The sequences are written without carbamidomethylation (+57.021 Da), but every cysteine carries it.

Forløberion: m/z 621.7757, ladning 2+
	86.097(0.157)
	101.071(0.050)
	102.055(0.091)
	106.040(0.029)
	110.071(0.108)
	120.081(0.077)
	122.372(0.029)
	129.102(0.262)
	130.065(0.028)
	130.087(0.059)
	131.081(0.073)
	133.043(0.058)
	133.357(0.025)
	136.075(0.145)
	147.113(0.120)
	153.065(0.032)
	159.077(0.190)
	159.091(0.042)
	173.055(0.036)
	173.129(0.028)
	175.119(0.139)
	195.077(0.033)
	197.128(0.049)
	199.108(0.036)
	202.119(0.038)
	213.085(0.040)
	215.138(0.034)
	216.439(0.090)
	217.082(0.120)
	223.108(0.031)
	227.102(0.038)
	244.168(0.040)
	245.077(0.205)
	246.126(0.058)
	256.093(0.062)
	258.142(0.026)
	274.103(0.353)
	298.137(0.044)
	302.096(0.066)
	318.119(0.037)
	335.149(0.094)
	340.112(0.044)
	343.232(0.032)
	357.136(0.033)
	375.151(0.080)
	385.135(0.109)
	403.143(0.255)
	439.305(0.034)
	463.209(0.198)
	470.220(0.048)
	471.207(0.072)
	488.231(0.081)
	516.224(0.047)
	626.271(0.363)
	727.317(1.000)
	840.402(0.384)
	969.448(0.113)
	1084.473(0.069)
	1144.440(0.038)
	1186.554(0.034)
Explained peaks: 175.12 (y1); 335.15 (y2); 463.21 (y3); 626.27 (y4); 727.32 (y5); 840.40 (y6); 969.45 (y7); 1084.47 (y8); 159.08 (b2); 274.10 (b3); 403.14 (b4); 516.22 (b5); 318.12 (y2-NH3); 256.09 (b3-H2O); 385.14 (b4-H2O); 131.08 (a2); 375.15 (a4); 488.23 (a5); 173.06 (internal GD); 197.13 (internal IT-H2O); 215.14 (internal IT); 217.08 (internal DE-CO); 245.08 (internal DE); 302.10 (internal GDE); 86.10 (L/I immonium); 101.07 (Q immonium); 102.06 (E immonium); 133.04 (C(cam) immonium); 136.08 (Y immonium)
Ranking:
#1 TGDEITYQCR, probability 99%
Modifications: only the fixed ones | Chemical formula: C50H79N15O20S | Matched intensity: 74% | Cleavages seen: 8 of 9 | Species: Homo sapiens

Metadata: Species of origin: Homo sapiens. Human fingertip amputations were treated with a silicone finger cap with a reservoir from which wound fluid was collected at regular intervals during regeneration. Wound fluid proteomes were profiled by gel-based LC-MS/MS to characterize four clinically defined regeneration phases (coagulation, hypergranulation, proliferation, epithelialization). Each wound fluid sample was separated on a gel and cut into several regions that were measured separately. Experimental condition: material: wound fluid; clinical group: fingertip amputation wound; treatment: silicone finger cap. Proteins were cut into peptides with trypsin. The spectra were recorded on Q Exactive HF.